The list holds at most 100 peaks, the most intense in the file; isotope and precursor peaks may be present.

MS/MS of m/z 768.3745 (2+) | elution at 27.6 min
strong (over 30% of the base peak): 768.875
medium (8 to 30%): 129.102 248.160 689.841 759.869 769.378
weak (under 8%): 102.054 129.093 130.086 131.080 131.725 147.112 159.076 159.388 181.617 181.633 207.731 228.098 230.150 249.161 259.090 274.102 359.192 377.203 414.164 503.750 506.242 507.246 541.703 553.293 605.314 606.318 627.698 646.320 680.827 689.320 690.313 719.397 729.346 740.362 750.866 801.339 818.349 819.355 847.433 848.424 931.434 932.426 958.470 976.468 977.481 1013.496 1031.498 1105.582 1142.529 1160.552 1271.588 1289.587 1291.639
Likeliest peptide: GTSGEKEEIVEETK (99%)
Modifications: none
Mass error: -1.2 ppm
Annotated peaks: 102.054 E immonium; 129.102 y1-H2O; 130.086 y1-NH3; 131.080 a2; 147.112 y1; 159.076 b2; 228.098 b3-H2O; 230.150 y2-H2O; 248.160 y2; 249.161 y2 iso1; 259.090 EE internal; 274.102 SGE internal; 359.192 y3-H2O; 377.203 y3; 414.164 b5-H2O; 506.242 y4; 507.246 y4 iso1; 605.314 y5; 606.318 y5 iso1; 680.827 y12-NH3++; 689.320 b7; 759.869 precursor-NH3++; 801.339 b8-NH3; 818.349 b8; 819.355 b8 iso1; 847.433 y7; 931.434 b9; 958.470 y8-H2O; 976.468 y8; 1142.529 b11-NH3

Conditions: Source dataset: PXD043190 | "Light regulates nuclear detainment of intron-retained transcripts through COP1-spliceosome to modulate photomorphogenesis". The biological source of the sample is Arabidopsis thaliana. The sample: genotype: DCS1 overexpression (YFP tag); treatment: immunoprecipitation bait DCS1 (YFP tag). Digested with trypsin. Instrument: Orbitrap Fusion; fragmentation: HCD.